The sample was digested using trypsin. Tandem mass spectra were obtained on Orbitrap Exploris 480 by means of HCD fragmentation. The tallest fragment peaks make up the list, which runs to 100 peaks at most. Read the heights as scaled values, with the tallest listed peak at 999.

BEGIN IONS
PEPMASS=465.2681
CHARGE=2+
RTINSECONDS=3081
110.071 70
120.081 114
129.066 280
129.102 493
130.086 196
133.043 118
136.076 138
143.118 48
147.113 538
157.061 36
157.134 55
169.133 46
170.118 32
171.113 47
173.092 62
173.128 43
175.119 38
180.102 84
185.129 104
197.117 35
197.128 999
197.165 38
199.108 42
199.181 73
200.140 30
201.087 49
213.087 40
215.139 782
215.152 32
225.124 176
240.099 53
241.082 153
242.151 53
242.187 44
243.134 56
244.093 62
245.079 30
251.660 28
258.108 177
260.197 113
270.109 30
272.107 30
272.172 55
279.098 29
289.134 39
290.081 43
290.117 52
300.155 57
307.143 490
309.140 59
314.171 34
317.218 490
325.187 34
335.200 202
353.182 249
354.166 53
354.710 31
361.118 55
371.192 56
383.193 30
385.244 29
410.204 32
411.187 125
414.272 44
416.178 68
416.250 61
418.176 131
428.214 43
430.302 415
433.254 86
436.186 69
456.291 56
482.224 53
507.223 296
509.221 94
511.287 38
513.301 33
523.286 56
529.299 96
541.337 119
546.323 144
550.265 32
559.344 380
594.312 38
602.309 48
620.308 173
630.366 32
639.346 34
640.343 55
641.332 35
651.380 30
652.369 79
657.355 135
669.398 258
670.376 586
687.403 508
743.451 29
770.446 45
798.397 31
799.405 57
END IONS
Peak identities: 147.11 is y1+; 260.20 is y2+; 317.22 is y3+; 430.30 is y4+; 559.34 is y5+; 687.40 is y6+; 243.13 is b2+; 371.19 is b3+; 129.10 is y1-H2O+; 130.09 is y1-NH3+; 541.34 is y5-H2O+; 669.40 is y6-H2O+; 670.38 is y6-NH3+; 335.20 is y6-H2O++; 225.12 is b2-H2O+; 353.18 is b3-H2O+; 354.17 is b3-NH3+; 482.22 is b4-H2O+; 215.14 is a2+; 143.12 is int. LG-CO; 171.11 is int. LG; 240.10 is int. QE-H2O; 242.15 is int. IQ; 258.11 is int. QE; 300.16 is int. ELG; 428.21 is int. QELG
Putative IDs:
1. EIQELGLK [99%]
PTMs: none | Calculated mass: 928.5229 Da | Error: -1.4 ppm | Matched intensity: 50% | Backbone bonds with an ion: 6 of 7 | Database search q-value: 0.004 | Residues whose order the peaks leave open: E1-I2
Probably co-isolated: KITADQLLAEC[Carbamidomethyl]K (3+), giving 242.19 is b2+; 307.14 is y2+; 414.27 is b4+; 436.19 is y3+; 507.22 is y4+; 529.30 is b5+; 620.31 is y5+; 657.36 is b6+; 770.45 is b7+